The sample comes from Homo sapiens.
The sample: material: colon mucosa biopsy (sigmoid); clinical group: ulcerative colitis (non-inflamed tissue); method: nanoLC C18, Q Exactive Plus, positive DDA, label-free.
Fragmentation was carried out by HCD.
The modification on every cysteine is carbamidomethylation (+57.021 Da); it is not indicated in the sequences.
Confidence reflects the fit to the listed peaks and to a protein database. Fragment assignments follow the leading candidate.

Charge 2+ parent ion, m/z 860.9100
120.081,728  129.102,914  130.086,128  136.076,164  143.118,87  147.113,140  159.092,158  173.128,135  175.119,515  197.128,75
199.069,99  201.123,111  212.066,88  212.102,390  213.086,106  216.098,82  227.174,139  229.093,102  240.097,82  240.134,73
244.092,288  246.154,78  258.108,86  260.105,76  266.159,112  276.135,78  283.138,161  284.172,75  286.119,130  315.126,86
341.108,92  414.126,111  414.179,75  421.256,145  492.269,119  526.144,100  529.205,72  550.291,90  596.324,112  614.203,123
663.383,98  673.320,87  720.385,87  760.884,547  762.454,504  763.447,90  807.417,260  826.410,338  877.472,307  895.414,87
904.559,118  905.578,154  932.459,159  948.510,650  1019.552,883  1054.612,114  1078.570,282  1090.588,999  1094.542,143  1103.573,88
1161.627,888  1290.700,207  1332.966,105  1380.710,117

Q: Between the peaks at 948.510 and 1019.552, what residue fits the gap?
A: The gap amounts to 71.042; the matching residue is alanine (A) at residue mass 71.037.

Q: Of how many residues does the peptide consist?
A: 16 residues long.

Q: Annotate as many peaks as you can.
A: y10+ at 1090.588, y11+ at 1161.627, y9+ at 1019.552, immonium F at 120.081, y8+ at 948.510, y1+ at 175.119, y6+ at 762.454, y7+ at 877.472, int(NE) at 244.092, y3+ at 421.256, b6-NH3+ at 614.203, b4-NH3+ at 414.126, int(NN) at 229.093, y5+ at 663.383, int(AAD) at 258.108, int(NE-CO) at 216.098

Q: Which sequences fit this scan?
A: SDNNEAAAADVLEFVR - 99%

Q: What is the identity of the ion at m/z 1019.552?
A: Peak at m/z 1019.552, assigned y9+: the last 9 residues (AADVLEFVR), charge 1+.

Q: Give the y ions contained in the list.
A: y1, y3, y5, y6, y7, y8, y9, y10 and y11.

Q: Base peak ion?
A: The peak at m/z 1090.588 is assigned to y10+, which represents the last 10 residues (AAADVLEFVR), charge 1+.